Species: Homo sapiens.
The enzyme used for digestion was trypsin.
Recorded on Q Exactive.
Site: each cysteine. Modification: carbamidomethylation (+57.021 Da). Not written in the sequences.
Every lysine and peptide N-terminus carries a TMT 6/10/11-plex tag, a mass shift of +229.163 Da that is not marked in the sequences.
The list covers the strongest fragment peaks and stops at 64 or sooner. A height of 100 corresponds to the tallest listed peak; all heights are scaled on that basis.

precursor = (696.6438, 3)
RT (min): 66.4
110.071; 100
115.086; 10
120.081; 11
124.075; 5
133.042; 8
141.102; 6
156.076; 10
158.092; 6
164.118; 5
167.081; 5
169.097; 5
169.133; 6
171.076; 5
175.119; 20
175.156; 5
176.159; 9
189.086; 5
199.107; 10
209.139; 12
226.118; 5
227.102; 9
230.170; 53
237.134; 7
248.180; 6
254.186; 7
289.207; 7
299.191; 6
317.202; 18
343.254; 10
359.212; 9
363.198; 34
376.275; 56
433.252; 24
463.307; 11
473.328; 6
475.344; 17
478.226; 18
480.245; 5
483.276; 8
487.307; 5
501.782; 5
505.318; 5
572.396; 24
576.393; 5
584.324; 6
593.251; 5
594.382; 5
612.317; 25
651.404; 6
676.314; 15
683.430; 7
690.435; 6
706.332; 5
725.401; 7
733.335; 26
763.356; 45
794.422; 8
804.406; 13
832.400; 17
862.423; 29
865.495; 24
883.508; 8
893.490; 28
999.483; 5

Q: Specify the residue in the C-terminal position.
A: Arginine, written R.

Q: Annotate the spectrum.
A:
- y1 +R, 175.119
- y3 +TS, 363.198
- y4 +D, 478.226
- y5 +D, 593.251
- y6 +I, 706.332
- y7 +G, 763.356
- y8 +V, 862.423
- y9 +H, 999.483
- b1 +S, 317.202
- y1-NH3, 158.092
- b3-H3PO4, 483.276
- b4-H3PO4, 612.317
- b5-H3PO4, 725.401
- a1, 289.207
- imm. H, 110.071
- cleaved tag, 230.170

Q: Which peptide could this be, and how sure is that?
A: SPS[+79.9663]EIS[+79.9663]VHVGIDDTSR (very likely, 95%)

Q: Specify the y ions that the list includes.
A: y1, y3, y4, y5, y6, y7, y8 and y9.

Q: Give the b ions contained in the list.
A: b1.